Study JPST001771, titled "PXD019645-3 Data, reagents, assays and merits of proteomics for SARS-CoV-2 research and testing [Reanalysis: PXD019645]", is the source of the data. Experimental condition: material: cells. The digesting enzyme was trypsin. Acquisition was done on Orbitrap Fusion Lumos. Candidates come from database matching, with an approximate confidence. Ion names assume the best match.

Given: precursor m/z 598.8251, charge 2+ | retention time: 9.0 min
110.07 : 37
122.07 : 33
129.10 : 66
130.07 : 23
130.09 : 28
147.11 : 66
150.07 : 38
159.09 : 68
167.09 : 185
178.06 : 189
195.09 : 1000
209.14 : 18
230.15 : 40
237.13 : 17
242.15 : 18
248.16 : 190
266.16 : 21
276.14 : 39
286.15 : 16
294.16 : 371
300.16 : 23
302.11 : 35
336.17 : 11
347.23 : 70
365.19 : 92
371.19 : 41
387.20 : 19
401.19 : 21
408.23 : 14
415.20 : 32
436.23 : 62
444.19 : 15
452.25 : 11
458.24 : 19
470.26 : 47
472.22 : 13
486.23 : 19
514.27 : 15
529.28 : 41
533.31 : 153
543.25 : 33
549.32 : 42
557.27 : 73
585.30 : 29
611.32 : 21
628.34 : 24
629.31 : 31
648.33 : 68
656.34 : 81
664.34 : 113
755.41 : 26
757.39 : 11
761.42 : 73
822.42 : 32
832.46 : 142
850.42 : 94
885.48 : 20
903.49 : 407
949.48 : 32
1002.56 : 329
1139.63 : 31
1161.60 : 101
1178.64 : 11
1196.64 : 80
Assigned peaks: 147.11: y1 +K | 248.16: y2 +T | 347.23: y3 +V | 533.31: y4 +W | 648.33: y5 +D | 761.42: y6 +L | 832.46: y7 +A | 903.49: y8 +A | 452.25: y8 2+ | 1002.56: y9 +V | 1139.63: y10 +H | 195.09: b2 +GH | 294.16: b3 +V | 365.19: b4 +A | 436.23: b5 +A | 549.32: b6 +L | 664.34: b7 +D | 850.42: b8 +W | 949.48: b9 +V | 129.10: y1-H2O | 130.09: y1-NH3 | 230.15: y2-H2O | 885.48: y8-H2O | 276.14: b3-H2O | 167.09: a2 | 266.16: a3 | 408.23: a5 | 822.42: a8 | 1196.64: p | 209.14: internal HV-CO | 237.13: internal HV | 242.15: internal VAA | 286.15: internal WV | 300.16: internal ALD | 302.11: internal DW | 371.19: internal AALD | 387.20: internal WVT | 415.20: internal LDW | 514.27: internal LDWV | 110.07: imm(H) | 159.09: imm(W)
Proposed peptide: GHVAALDWVTK
Assignment confidence: 99%
PTMs: none
Molecular formula: C55H85N15O15
Monoisotopic mass: 1195.6350 Da
Precursor mass error: +0.6 ppm
Share of listed intensity explained: 82%
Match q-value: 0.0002
Precursor neutral mass: 1195.636 Da
Residues whose order the peaks leave open: none